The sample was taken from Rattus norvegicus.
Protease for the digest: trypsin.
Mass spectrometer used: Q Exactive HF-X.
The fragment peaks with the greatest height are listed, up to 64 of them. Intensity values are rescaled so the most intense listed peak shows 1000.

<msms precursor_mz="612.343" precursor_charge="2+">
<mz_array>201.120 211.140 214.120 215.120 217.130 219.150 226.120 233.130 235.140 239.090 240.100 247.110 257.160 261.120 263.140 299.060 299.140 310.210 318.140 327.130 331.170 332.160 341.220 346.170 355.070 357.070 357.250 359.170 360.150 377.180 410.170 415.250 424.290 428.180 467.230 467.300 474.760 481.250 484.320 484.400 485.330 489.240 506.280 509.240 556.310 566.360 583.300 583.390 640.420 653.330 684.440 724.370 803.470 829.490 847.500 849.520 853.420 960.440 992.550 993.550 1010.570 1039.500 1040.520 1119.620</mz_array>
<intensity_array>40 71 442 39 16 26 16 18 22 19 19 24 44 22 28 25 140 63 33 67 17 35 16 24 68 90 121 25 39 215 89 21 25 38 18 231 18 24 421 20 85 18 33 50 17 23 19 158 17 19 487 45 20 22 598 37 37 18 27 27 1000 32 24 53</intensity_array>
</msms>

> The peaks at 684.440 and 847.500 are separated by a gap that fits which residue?
The gap is 163.060, which matches tyrosine (Y), residue mass 163.063.

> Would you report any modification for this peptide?
No, there is none to report.

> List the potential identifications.
NVYYTVPLVR
P(correct): 99%

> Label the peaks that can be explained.
b2 at 214.120; y2-NH3 at 257.160; internal-VY at 263.140; internal-YY-CO at 299.140; internal-VPL at 310.210; internal-YY at 327.130; b3-H2O at 359.170; b3-NH3 at 360.150; b3 at 377.180; internal-YYT-H2O at 410.170; y7-H2O++ at 415.250; internal-YYT at 428.180; y4-NH3 at 467.300; y4 at 484.320; y5-NH3 at 566.360; y5 at 583.390; y6 at 684.440; y7-H2O at 829.490; y7 at 847.500; y8-H2O at 992.550; y8-NH3 at 993.550; y8 at 1010.570

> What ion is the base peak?
That peak, m/z 1010.570, is y8: the last 8 residues (YYTVPLVR), charge 1+.

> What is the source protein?
Nipsnap homolog 1 (Nipsnap1, A0A8I6ALY8), residues 289 to 298.